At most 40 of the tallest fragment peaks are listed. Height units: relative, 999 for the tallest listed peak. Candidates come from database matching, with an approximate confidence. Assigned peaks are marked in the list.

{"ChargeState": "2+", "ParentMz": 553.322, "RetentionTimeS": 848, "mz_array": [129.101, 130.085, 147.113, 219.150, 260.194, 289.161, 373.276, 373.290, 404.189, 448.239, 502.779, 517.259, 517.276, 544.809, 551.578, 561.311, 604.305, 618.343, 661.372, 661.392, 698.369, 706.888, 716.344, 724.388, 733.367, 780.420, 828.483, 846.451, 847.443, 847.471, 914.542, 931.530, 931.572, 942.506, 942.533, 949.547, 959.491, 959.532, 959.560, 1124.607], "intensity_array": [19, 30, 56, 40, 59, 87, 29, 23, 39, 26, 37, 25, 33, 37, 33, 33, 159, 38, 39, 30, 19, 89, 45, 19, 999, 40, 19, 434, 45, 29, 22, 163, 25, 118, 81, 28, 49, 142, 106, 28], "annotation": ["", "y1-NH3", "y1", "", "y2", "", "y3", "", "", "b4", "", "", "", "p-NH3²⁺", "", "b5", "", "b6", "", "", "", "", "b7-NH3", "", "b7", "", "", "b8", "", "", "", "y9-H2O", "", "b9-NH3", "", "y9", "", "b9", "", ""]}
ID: RYAGIGDIIK
Confidence: very strong
Next best: nothing close
Modified residues: none | Molecular formula: C50H84N14O14 | Share of listed intensity explained: 66% | Order not fixed by the main ion series: Y2-G4

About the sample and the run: enzyme=trypsin. MS instrument: Q Exactive HF.